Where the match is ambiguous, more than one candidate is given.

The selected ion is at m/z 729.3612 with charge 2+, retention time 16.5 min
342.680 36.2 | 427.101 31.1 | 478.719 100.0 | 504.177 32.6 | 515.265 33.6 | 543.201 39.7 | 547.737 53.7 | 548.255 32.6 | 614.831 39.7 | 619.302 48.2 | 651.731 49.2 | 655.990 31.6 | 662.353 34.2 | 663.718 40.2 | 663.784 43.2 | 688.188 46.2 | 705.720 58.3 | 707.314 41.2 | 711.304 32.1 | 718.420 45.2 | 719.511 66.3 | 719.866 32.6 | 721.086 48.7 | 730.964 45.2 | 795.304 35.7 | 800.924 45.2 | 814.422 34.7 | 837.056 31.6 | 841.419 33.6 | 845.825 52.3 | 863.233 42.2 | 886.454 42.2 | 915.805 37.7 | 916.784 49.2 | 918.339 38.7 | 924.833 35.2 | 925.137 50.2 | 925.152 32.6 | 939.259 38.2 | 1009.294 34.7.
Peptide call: GDGPESTVSADPVVK - 0.60; something else - 0.40
Fragment matches:
342.680 36.2 "n/a" | 427.101 31.1 "n/a" | 478.719 100.0 "n/a" | 504.177 32.6 "n/a" | 515.265 33.6 "n/a" | 543.201 39.7 "b6" | 547.737 53.7 "n/a" | 548.255 32.6 "n/a" | 614.831 39.7 "y12 2+" | 619.302 48.2 "n/a" | 651.731 49.2 "n/a" | 655.990 31.6 "n/a" | 662.353 34.2 "n/a" | 663.718 40.2 "n/a" | 663.784 43.2 "n/a" | 688.188 46.2 "n/a" | 705.720 58.3 "n/a" | 707.314 41.2 "n/a" | 711.304 32.1 "n/a" | 718.420 45.2 "n/a" | 719.511 66.3 "n/a" | 719.866 32.6 "n/a" | 721.086 48.7 "n/a" | 730.964 45.2 "n/a" | 795.304 35.7 "n/a" | 800.924 45.2 "n/a" | 814.422 34.7 "n/a" | 837.056 31.6 "n/a" | 841.419 33.6 "n/a" | 845.825 52.3 "n/a" | 863.233 42.2 "n/a" | 886.454 42.2 "n/a" | 915.805 37.7 "n/a" | 916.784 49.2 "n/a" | 918.339 38.7 "n/a" | 924.833 35.2 "n/a" | 925.137 50.2 "n/a" | 925.152 32.6 "n/a" | 939.259 38.2 "n/a" | 1009.294 34.7 "n/a".

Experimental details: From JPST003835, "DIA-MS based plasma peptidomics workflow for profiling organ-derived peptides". Organism(s): Mus musculus. The sample: material: kidney; extract: endogenous peptide extract. The peptides under study were measured in the absence of a protease digestion step. MS used: timsTOF HT.